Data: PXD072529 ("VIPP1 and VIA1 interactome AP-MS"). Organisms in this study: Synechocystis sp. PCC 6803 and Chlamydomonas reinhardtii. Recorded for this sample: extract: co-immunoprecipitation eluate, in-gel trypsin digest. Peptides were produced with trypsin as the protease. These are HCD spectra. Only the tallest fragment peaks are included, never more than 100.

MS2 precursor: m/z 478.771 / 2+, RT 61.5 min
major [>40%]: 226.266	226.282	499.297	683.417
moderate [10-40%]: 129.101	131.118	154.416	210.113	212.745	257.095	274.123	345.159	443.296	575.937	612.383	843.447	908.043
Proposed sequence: AAMAILNPR
Match probability: 0.90
Other contenders: n/a
Modifications: none
Theoretical neutral mass: 955.5273 Da
Intensity explained: 38%
Backbone bonds with an ion: 3 of 8
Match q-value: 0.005
Protein: Slr2005 protein (slr2005, P73222)
Species: Synechocystis sp.
Observed mass: 955.527 Da
Peak assignments:
y4+ 499.297
y5+ 612.383
y6+ 683.417
b3+ 274.123
b4+ 345.159